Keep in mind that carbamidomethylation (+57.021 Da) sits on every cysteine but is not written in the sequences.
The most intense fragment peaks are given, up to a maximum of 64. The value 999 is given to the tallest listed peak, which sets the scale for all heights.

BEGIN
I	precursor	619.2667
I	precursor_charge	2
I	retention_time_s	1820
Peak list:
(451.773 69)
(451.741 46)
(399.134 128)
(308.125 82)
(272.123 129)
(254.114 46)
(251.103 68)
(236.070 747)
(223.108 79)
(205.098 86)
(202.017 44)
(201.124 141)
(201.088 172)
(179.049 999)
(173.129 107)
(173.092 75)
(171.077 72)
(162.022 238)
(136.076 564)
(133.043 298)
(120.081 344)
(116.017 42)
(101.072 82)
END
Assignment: EAALSYGFYGC
Assignment confidence: firm
Mods: only the fixed ones
Theoretical neutral mass: 1236.5121 Da
Mass error: +5.4 ppm
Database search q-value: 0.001
Explained peaks:
* 179.049 = y1
* 236.070 = y2
* 136.076 = Y immonium
* 120.081 = F immonium
* 133.043 = C(cam) immonium
* 201.088 = b2
* 201.124 = LS internal
* 272.123 = b3
* 399.134 = y3
* 173.129 = LS-CO internal
* 205.098 = GF internal
* 308.125 = SYG internal
* 223.108 = SY-CO internal
* 173.092 = a2
* 251.103 = SY internal
* 254.114 = b3-H2O

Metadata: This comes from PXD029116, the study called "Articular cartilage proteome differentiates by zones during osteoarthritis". Sample from Homo sapiens. Conditions of this sample: material: articular cartilage; extract: deep zone. The digestion used trypsin. Instrument: Q Exactive.